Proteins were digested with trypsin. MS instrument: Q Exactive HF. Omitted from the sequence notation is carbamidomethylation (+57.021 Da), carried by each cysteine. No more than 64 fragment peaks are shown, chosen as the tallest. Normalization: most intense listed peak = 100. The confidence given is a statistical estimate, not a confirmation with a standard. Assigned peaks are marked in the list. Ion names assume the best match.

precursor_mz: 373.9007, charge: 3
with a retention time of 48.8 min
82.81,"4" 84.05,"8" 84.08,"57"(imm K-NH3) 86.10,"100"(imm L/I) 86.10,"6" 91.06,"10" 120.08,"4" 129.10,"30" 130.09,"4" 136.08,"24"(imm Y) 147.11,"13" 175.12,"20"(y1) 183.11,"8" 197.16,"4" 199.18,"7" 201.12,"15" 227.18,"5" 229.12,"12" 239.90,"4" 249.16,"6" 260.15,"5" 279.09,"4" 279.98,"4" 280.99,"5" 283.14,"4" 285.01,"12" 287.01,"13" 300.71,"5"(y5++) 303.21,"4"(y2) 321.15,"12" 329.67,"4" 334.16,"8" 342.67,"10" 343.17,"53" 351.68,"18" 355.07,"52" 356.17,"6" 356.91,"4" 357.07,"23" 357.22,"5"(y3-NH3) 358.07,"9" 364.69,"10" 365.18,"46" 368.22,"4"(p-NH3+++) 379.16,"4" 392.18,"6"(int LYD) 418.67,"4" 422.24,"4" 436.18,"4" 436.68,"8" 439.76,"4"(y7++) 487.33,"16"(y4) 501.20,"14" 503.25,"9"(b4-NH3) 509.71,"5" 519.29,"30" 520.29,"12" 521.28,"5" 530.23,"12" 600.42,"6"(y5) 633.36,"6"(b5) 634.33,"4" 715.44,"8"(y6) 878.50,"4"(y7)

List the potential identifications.
  KLYDLIAKR, probability 0.99